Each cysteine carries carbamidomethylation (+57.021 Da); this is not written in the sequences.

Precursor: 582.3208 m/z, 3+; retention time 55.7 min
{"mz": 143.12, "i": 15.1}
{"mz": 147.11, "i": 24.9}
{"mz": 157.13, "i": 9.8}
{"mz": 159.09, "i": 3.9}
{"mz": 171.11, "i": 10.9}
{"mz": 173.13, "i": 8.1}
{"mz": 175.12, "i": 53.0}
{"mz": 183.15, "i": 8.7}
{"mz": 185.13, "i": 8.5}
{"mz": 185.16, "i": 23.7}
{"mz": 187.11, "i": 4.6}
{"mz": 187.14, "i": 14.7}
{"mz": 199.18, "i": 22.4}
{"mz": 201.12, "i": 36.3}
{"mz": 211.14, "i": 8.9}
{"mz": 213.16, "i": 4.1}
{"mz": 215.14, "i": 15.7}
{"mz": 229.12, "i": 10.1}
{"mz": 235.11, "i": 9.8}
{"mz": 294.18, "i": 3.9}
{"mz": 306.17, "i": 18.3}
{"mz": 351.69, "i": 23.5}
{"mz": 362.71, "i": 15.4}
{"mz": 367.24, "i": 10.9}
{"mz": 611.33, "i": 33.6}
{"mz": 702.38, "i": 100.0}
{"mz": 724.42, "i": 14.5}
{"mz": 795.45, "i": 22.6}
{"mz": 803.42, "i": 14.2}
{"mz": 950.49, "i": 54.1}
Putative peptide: RPIPM(+15.99)LAFTPLESTR
Certainty: 0.99
Modified residues: oxidation on M5
Elemental formula: C78H129N21O22S
Calculated monoisotopic mass: 1743.9342 Da
Explained intensity: 66%
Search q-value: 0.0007
Precursor neutral mass: 1743.941 Da
Order not fixed by the main ion series: R1-I3, P4-M5, P10-T14
Peak annotations:
| m/z | ion |
|---|---|
| 702.38 | y6 |
| 950.49 | y8 |
| 175.12 | y1 |
| 611.33 | b5 |
| 351.69 | y6++ |
| 795.45 | b7 |
| 306.17 | b5++ |
| 362.71 | b6++ |
| 724.42 | b6 |
| 803.42 | y7 |
| 367.24 | b3 |
| 157.13 | internal-LA-CO |
| 211.14 | internal-PI |
| 183.15 | internal-PI-CO |
| 185.13 | internal-LA |

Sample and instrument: The digest was prepared with trypsin. Measurements were performed with Q Exactive HF as the instrument.